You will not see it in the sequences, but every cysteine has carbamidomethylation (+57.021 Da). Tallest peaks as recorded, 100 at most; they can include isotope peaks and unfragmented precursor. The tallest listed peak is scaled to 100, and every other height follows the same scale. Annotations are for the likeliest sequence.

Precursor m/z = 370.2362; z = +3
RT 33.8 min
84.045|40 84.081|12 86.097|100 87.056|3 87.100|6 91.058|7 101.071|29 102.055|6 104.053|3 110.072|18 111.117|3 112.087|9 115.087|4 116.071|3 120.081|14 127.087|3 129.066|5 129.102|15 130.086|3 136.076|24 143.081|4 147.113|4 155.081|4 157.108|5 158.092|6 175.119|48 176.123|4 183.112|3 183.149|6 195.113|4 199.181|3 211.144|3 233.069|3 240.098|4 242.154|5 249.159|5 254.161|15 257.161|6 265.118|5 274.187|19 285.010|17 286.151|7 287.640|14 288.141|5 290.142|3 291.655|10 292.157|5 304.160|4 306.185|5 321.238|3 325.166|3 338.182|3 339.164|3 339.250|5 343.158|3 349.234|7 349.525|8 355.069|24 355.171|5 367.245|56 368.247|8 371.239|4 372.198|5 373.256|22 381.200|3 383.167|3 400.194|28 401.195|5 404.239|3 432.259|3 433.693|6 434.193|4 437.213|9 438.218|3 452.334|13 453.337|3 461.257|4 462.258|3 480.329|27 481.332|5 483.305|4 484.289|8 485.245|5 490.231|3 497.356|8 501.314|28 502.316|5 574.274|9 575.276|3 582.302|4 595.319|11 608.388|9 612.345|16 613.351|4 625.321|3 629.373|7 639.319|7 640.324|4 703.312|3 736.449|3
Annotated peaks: 175.119 y1 +R, 274.187 y2 +V, 373.256 y3 +V, 501.314 y4 +Q, 629.373 y5 +Q, 254.161 b2 +RP, 367.245 b3 +L, 480.329 b4 +L, 608.388 b5 +Q, 736.449 b6 +Q, 157.108 y1-18, 158.092 y1-17, 257.161 y2-17, 483.305 y4-18, 484.289 y4-17, 612.345 y5-17, 349.234 b3-18, 339.250 a3, 452.334 a4, 183.149 int. PL-28, 211.144 int. PL, 84.045 imm. Q-17, 86.097 imm. L/I, 101.071 imm. Q, 112.087 imm. R-17, 87.100 imm. L/I+i, 176.123 y1+i, 368.247 b3+i, 453.337 a4+i, 481.332 b4+i, 502.316 y4+i, 613.351 y5-17+i
Proposed peptide: RPLLQQVVR
Probability correct: 0.99
Formula: C49H89N17O12
Explained intensity: 55%
Backbone bonds with an ion: 7 of 8
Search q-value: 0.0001
Neutral mass: 1107.687 Da

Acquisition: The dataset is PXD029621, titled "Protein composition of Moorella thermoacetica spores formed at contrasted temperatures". The material is from Moorella thermoacetica ATCC 39073. Experimental condition: strain: ATCC 39073; material: spores; treatment: sporulation at 55 °C; medium: meat liver agar; extract: total spore protein extract. enzyme=trypsin. Instrument = Exactive Plus; fragmentation = HCD.